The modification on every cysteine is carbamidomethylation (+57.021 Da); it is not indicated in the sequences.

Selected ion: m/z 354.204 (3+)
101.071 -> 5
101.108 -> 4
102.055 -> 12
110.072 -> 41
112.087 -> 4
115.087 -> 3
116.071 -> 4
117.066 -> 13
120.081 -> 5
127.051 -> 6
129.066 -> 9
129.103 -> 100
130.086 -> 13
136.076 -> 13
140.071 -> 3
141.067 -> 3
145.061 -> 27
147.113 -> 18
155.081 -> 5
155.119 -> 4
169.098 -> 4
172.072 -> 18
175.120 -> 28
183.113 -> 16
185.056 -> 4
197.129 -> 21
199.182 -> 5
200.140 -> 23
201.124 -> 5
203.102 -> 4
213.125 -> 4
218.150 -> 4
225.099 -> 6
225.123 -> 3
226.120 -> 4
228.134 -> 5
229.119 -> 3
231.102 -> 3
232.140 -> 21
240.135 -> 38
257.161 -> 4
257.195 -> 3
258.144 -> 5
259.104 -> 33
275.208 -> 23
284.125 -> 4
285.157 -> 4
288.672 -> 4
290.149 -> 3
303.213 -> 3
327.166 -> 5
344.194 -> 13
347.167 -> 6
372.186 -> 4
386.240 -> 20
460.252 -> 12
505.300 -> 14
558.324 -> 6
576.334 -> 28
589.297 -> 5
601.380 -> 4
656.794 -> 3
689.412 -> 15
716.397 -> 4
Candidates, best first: {"SGNIIATEKK": "99%"}
Intensity explained: 47%
Cleavages seen: 7 of 9
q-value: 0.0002
Taxon: Neurospora crassa
Order not shown by the fragments: S1-G2, T7-E8
Fragment ions:
101.071 -> 5 <?>
101.108 -> 4 <imm K>
102.055 -> 12 <imm E>
110.072 -> 41 <?>
112.087 -> 4 <?>
115.087 -> 3 <?>
116.071 -> 4 <?>
117.066 -> 13 <a2>
120.081 -> 5 <?>
127.051 -> 6 <b2-18>
129.066 -> 9 <?>
129.103 -> 100 <y1-18>
130.086 -> 13 <y1-17>
136.076 -> 13 <?>
140.071 -> 3 <?>
141.067 -> 3 <?>
145.061 -> 27 <b2>
147.113 -> 18 <y1>
155.081 -> 5 <?>
155.119 -> 4 <?>
169.098 -> 4 <?>
172.072 -> 18 <?>
175.120 -> 28 <?>
183.113 -> 16 <?>
185.056 -> 4 <?>
197.129 -> 21 <?>
199.182 -> 5 <?>
200.140 -> 23 <?>
201.124 -> 5 <?>
203.102 -> 4 <?>
213.125 -> 4 <?>
218.150 -> 4 <?>
225.099 -> 6 <?>
225.123 -> 3 <?>
226.120 -> 4 <?>
228.134 -> 5 <?>
229.119 -> 3 <?>
231.102 -> 3 <?>
232.140 -> 21 <?>
240.135 -> 38 <?>
257.161 -> 4 <?>
257.195 -> 3 <y2-18>
258.144 -> 5 <?>
259.104 -> 33 <b3>
275.208 -> 23 <y2>
284.125 -> 4 <?>
285.157 -> 4 <internal GNI>
288.672 -> 4 <y5^2+>
290.149 -> 3 <?>
303.213 -> 3 <?>
327.166 -> 5 <?>
344.194 -> 13 <a4>
347.167 -> 6 <?>
372.186 -> 4 <b4>
386.240 -> 20 <y3-18>
460.252 -> 12 <?>
505.300 -> 14 <y4>
558.324 -> 6 <y5-18>
576.334 -> 28 <y5>
589.297 -> 5 <?>
601.380 -> 4 <?>
656.794 -> 3 <?>
689.412 -> 15 <?>
716.397 -> 4 <?>

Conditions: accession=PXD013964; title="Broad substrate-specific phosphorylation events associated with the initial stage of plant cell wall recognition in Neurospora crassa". Organism: Neurospora crassa. The digest was prepared with trypsin. Which instrument? Q Exactive.